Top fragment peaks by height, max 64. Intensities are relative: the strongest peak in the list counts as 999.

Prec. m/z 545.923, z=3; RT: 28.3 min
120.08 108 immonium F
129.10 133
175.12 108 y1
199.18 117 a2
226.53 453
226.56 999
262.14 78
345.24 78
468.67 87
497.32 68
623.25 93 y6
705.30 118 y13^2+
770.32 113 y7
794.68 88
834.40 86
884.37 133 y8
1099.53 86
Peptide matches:
1. ILVSDSHNFGC[+57.0215]GSSR: 90%
Molecular formula: C67H106N22O24S; Explained intensity: 27%; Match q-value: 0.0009; Precursor neutral mass: 1634.747 Da; Order not fixed by the main ion series: V3-H7, G10-S14

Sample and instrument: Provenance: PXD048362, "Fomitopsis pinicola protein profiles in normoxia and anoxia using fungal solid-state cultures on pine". Material from Fomitopsis pinicola was analysed. Proteins were cut into peptides with trypsin. The instrument was Orbitrap Exploris 480.